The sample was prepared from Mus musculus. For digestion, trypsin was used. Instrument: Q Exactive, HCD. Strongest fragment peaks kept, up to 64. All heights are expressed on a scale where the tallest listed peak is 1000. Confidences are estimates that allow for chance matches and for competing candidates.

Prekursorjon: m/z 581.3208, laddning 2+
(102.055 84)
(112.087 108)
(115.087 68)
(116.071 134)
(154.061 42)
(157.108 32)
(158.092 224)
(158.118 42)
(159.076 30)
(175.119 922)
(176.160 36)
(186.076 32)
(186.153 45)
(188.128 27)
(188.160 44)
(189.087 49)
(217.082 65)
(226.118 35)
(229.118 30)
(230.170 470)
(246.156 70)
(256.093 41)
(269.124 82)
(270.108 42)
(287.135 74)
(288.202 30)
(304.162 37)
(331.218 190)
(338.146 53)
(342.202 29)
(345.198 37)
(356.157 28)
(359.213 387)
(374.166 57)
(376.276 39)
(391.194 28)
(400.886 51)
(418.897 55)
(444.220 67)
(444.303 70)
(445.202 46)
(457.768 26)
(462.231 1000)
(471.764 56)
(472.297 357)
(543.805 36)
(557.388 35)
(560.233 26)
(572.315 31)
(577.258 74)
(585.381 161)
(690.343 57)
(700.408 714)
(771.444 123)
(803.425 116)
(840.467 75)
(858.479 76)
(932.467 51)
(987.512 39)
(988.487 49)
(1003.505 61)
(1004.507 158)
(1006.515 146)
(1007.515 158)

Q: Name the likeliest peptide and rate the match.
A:
- [TMT6plex]-ELLDASER (prob. 0.99)

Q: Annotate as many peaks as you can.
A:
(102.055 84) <immonium E>
(112.087 108) <immonium R-17>
(115.087 68) <?>
(116.071 134) <?>
(154.061 42) <?>
(157.108 32) <y1-18>
(158.092 224) <y1-17>
(158.118 42) <?>
(159.076 30) <int. AS>
(175.119 922) <y1>
(176.160 36) <?>
(186.076 32) <?>
(186.153 45) <?>
(188.128 27) <?>
(188.160 44) <?>
(189.087 49) <int. SE-28>
(217.082 65) <int. SE>
(226.118 35) <?>
(229.118 30) <int. LD>
(230.170 470) <whole tag>
(246.156 70) <?>
(256.093 41) <?>
(269.124 82) <?>
(270.108 42) <?>
(287.135 74) <y2-17>
(288.202 30) <?>
(304.162 37) <y2>
(331.218 190) <a1>
(338.146 53) <?>
(342.202 29) <int. LLD>
(345.198 37) <?>
(356.157 28) <?>
(359.213 387) <b1>
(374.166 57) <y3-17>
(376.276 39) <?>
(391.194 28) <y3>
(400.886 51) <?>
(418.897 55) <?>
(444.220 67) <y4-18>
(444.303 70) <a2>
(445.202 46) <y4-17>
(457.768 26) <?>
(462.231 1000) <y4>
(471.764 56) <?>
(472.297 357) <b2>
(543.805 36) <?>
(557.388 35) <a3>
(560.233 26) <y5-17>
(572.315 31) <parent-18^2>
(577.258 74) <y5>
(585.381 161) <b3>
(690.343 57) <y6>
(700.408 714) <b4>
(771.444 123) <b5>
(803.425 116) <y7>
(840.467 75) <b6-18>
(858.479 76) <b6>
(932.467 51) <?>
(987.512 39) <b7>
(988.487 49) <?>
(1003.505 61) <?>
(1004.507 158) <?>
(1006.515 146) <?>
(1007.515 158) <?>